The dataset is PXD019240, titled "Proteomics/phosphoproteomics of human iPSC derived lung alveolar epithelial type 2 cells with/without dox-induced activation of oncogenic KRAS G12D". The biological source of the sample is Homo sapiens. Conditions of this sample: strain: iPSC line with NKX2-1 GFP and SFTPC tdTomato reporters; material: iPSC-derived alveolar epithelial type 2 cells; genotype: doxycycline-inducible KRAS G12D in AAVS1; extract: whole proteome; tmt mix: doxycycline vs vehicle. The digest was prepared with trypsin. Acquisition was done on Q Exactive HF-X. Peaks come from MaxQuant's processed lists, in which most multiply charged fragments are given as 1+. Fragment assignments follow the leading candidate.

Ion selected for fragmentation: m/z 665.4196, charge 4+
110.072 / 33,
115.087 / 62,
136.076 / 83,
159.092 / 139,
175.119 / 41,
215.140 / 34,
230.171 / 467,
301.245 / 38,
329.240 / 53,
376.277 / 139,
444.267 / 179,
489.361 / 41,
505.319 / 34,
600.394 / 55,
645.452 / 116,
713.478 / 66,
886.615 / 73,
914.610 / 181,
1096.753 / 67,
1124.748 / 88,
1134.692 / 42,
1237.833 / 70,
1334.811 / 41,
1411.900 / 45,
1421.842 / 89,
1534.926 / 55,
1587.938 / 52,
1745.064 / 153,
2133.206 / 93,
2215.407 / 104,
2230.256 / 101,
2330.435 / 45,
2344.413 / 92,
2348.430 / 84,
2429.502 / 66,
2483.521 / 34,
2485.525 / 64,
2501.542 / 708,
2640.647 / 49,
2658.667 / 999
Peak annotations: y1 376.277, y2 505.319, y6 1134.692, y8 1334.811, y9 1421.842, y10 1534.926, y12 1745.064, y14 2215.407, y15 2330.435, b1 329.240, b2 444.267, b4 914.610, b6 1124.748, b7 1237.833, b9 1411.900, a1 301.245, a4 886.615, a6 1096.753, p 2658.667, tag ion 230.171
Possible peptides:
1. [TMT6plex]-VDLK[TMT6plex]PLLSSLSANK[TMT6plex]EK[TMT6plex]: near certain
Modifications: a TMT 6/10/11-plex tag on the N-terminus, a TMT 6/10/11-plex tag on K4, a TMT 6/10/11-plex tag on K14 and a TMT 6/10/11-plex tag on K16
Mass error: -0.4 ppm
Bonds covered: 10 of 15
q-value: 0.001
From protein: Eukaryotic translation initiation factor 4E transporter (EIF4ENIF1, Q9NRA8)
Residues the ladder does not order: L3-K4, P5-L6, S11-K14